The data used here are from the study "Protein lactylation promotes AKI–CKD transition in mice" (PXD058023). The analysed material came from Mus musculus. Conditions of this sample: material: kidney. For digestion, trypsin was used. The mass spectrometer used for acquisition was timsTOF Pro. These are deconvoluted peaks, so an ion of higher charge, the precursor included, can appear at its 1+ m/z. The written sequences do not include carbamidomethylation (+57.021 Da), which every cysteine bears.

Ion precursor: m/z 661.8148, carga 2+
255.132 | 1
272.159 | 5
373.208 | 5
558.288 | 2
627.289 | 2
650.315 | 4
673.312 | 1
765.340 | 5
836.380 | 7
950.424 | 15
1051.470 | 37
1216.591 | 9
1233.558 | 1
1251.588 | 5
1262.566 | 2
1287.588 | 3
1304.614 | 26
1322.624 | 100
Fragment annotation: y6 (650.315) | y7 +D (765.340) | y8 +A (836.380) | y9 +N (950.424) | y10 +T (1051.470) | y11 +K[+72.0211] (1251.588) | b2 +AK[+72.0211] (272.159) | b3 +T (373.208) | b5 +NA (558.288) | b6 +D (673.312) | b2-17 (255.132) | precursor (1322.624)
Putative peptide: AK[+72.0211]TNADTDGMVK 90%
PTMs: lactylation on K2; Formula: C53H91N15O22S; Error: -2.5 ppm; Matched intensity: 82%; Bonds covered: 6 of 11; Protein: Dihydrolipoyl dehydrogenase, mitochondrial (Dld, O08749); Organism: Mus musculus; Observed mass: 1321.615 Da; Residues the ladder does not order: T7-K12